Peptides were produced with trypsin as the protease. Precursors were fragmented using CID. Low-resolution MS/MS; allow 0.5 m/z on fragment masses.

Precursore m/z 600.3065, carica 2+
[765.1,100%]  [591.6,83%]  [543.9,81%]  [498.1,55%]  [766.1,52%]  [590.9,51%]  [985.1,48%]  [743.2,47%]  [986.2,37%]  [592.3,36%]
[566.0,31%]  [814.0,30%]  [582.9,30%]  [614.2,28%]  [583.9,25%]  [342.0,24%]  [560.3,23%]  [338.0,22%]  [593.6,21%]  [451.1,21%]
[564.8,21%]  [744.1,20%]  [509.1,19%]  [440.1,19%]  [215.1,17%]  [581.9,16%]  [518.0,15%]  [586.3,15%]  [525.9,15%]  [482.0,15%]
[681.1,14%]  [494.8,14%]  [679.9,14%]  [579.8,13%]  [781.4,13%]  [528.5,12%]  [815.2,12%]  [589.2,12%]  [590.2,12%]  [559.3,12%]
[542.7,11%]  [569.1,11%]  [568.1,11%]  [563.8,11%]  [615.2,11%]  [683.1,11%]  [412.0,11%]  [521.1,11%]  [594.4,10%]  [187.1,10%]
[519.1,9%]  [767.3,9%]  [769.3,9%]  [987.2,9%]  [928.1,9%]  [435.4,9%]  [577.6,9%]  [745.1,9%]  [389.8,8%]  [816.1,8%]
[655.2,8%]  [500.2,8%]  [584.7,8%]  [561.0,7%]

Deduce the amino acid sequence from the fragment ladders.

The precursor ion (m/z 600.3065, charge 2+) has a neutral mass of 1198.598 Da.

Take water plus a proton (19.018) as the start and read the y series from the C-terminus:
y2 338.0: +319.0 = a gap, perhaps R + Y
y3 451.1: +113.1 = L/I
y4 614.2: +163.1 = Y
y5 743.2: +129.0 = E
y6 814.0: +70.8 = A
y7 928.1: +114.1 = N
y8 985.1: +57.0 = G
Difference between MH+ and the last y ion: 214.5 = a gap, perhaps D + V, or L/I + T

b series, N-terminal residue first, counted from a proton (1.007):
b2 215.1: +214.1 = a gap, perhaps D + V, or L/I + T
b(n) 586.3: +371.2 = residues left unassigned

Reading, N- to C-terminus: {214.1}GNAEYL{319.0} (unresolved stretches are given as masses). L stands for leucine or isoleucine, which have the same mass.

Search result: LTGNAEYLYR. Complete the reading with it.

LT weighs 214.132, for the gap of 214.1.
YR weighs 319.164, for the gap of 319.0.
Calculated mass 1198.598 Da; observed 1198.598 Da.

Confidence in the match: 99%
Peak labels:
591.6 p-H2O^2
543.9 y9^2
985.1 y8
743.2 y5
986.2 y8 iso1
814.0 y6
614.2 y4
338.0 y2
451.1 y3
744.1 y5 iso1
440.1 b5-NH3
215.1 b2
586.3 b6
815.2 y6 iso1
569.1 b6-NH3
568.1 b6-H2O
615.2 y4 iso1
187.1 a2
928.1 y7